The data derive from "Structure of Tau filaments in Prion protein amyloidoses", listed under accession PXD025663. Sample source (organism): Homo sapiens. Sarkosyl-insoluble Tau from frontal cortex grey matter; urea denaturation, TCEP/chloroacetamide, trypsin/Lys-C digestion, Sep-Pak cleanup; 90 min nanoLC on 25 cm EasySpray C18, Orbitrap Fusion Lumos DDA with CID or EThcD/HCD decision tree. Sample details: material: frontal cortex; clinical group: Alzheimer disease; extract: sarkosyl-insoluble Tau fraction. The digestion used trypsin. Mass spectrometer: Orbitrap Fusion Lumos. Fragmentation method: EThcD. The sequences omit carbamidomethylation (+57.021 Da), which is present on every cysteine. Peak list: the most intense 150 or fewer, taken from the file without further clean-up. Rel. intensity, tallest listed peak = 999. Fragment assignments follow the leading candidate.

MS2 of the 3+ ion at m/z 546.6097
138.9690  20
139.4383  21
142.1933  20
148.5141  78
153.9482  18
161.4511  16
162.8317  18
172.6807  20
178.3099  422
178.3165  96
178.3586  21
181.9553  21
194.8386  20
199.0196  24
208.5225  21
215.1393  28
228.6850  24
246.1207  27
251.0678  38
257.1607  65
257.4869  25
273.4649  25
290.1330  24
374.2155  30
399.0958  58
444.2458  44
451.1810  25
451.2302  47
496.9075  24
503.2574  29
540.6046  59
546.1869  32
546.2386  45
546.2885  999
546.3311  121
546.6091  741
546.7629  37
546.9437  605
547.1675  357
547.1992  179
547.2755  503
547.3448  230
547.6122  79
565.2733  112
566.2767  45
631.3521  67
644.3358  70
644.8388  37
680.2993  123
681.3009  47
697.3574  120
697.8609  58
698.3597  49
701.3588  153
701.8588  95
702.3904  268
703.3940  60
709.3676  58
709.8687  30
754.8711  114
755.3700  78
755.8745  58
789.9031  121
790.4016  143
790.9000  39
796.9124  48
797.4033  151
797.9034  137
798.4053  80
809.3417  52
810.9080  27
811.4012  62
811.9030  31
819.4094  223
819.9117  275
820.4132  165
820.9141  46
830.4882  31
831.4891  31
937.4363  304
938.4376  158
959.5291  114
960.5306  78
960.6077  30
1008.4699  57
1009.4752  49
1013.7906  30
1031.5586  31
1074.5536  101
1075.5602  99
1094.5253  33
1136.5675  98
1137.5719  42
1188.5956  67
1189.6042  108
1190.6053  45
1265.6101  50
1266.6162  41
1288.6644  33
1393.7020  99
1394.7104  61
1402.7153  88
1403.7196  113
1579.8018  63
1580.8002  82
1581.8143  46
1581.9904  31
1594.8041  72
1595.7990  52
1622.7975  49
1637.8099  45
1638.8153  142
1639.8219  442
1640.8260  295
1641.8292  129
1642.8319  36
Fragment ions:
- z2, 246.1207
- z3, 374.2155
- c4, 451.2302
- z4, 503.2574
- prec-H2O^3, 540.6046
- prec^3, 546.6091
- prec^3 isotope, 546.9437
- prec^3 2nd isotope, 547.2755
- prec^3 3rd isotope, 547.6122
- c5, 565.2733
- c5 isotope, 566.2767
- z5, 631.3521
- z11^2, 644.3358
- z11^2 isotope, 644.8388
- c6, 680.2993
- c6 isotope, 681.3009
- c12^2, 697.3574
- c12^2 isotope, 697.8609
- c12^2 2nd isotope, 698.3597
- z12^2, 701.3588
- z12^2 isotope, 701.8588
- z6, 702.3904
- z6+H, 703.3940
- y12^2, 709.3676
- y12^2 isotope, 709.8687
- c13^2, 754.8711
- c13^2 isotope, 755.3700
- c13^2 2nd isotope, 755.8745
- prec^2, 819.4094
- prec^2 isotope, 819.9117
- prec^2 2nd isotope, 820.4132
- prec^2 3rd isotope, 820.9141
- z7, 830.4882
- z7+H, 831.4891
- c8, 937.4363
- c8 isotope, 938.4376
- z8, 959.5291
- z8+H, 960.5306
- c9, 1008.4699
- c9 isotope, 1009.4752
- z9, 1074.5536
- z9+H, 1075.5602
- c10, 1136.5675
- c10 isotope, 1137.5719
- z10, 1188.5956
- z10+H, 1189.6042
- z10+H isotope, 1190.6053
- c11, 1265.6101
- c11 isotope, 1266.6162
- z11+H, 1288.6644
- c12, 1393.7020
- c12 isotope, 1394.7104
- z12+H, 1402.7153
- z12+H isotope, 1403.7196
- prec, 1637.8099
Possible identities:
1) GYNVNDEKAKEKDK, probability 0.99
Molecular formula: C69H112N20O26; Error: +1.0 ppm; Intensity explained: 53%; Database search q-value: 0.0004; Source protein: Brain acid soluble protein 1 (BASP1, P80723); Position in protein: 11-24; Species: Homo sapiens